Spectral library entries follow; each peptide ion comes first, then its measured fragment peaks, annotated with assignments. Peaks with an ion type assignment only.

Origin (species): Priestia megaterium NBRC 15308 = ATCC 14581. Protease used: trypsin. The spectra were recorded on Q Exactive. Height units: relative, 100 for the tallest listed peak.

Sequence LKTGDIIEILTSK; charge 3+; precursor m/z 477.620
129.102	100	y1-H2O
130.086	22	y1-NH3
147.113	47	y1
216.135	12	y2-H2O
234.144	43	y2
242.187	11	b2
274.103	31	internal-TGD
335.191	46	y3
430.263	19	y4-H2O
448.274	29	y4
497.273	9	b5-H2O
515.288	12	b5
561.360	16	y5
628.369	21	b6
672.386	11	y6-H2O
690.398	34	y6
Estimated probability: 99%

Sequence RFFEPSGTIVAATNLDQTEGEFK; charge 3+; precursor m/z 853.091
276.170	9	y2-H2O
294.180	55	y2
480.244	40	y4
509.260	32	b9-H2O(2+)
563.263	9	b4-NH3
580.289	56	b4
609.284	11	y5
710.336	26	y6
821.376	20	y7-NH3
904.435	100	b8-H2O
905.427	28	b8-NH3
922.445	80	b8
953.416	28	y8
1007.524	39	a9
1035.517	94	b9
1066.500	11	y9
1134.590	11	b10
1205.617	10	b11
1281.587	17	y11
Estimated probability: 99%

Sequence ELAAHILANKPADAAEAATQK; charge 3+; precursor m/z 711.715
169.097	19	internal-PA
215.139	58	a2
223.155	26	internal-HI-CO
251.150	30	internal-HI
258.145	33	y2-NH3
280.140	33	internal-AAH
284.124	68	internal-PAD
314.169	22	b3
322.187	20	internal-AHI
355.160	33	internal-PADA
376.219	34	y3
393.223	28	internal-LAAH
426.198	23	internal-PADAA
447.255	23	y4
494.272	26	a5
504.256	84	b5-H2O
518.293	45	y5
522.265	55	b5
607.356	20	a6
617.340	60	b6-H2O
635.351	56	b6
647.335	22	y6
718.373	30	y7
730.423	44	b7-H2O
748.436	28	b7
789.409	42	y8
801.459	24	b8-H2O
819.472	25	b8
904.436	42	y9
975.473	32	y10
1054.510	22	y11-H2O
1072.527	100	y11
Estimated probability: 99%

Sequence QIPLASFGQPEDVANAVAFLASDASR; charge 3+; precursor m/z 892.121
185.128	8	internal-LA
186.087	9	internal-GQ
211.144	20	internal-IP
214.155	36	a2
224.140	9	b2-H2O
227.101	9	internal-PE
242.149	13	b2
262.151	13	y2
282.180	22	internal-PLA
322.175	8	b3-NH3
333.188	83	y3
342.129	53	internal-PED
369.213	8	internal-PLAS
435.259	9	b4-NH3
441.197	15	internal-PEDV
448.215	21	y4
535.247	47	y5
606.284	70	y6
626.278	21	internal-PEDVAN
701.359	38	y7-H2O
719.368	39	y7
866.435	72	y8
924.493	14	b9-H2O
937.473	100	y9
942.501	23	b9
1036.543	44	y10
1107.583	12	y11
1221.622	13	y12
1292.664	9	y13
1620.800	11	b16-H2O
1638.810	10	b16
Estimated probability: 99%

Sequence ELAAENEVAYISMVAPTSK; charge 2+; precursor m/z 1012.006
199.107	5	internal-PT
201.087	15	internal-AE
215.139	11	a2
216.134	13	y2-H2O
225.122	7	b2-H2O
226.081	11	internal-EN-H2O
234.144	23	y2
243.133	9	b2
244.092	14	internal-EN
272.124	9	internal-AAE
296.159	20	b3-H2O
314.170	8	b3
315.131	9	internal-AEN
335.189	6	y3
343.160	8	internal-NEV
414.234	18	y4-H2O
432.245	100	y4
503.282	39	y5
602.349	10	y6
739.323	16	b7-H2O
820.422	25	y8
1096.569	8	y10
1167.602	13	y11
Estimated probability: 99%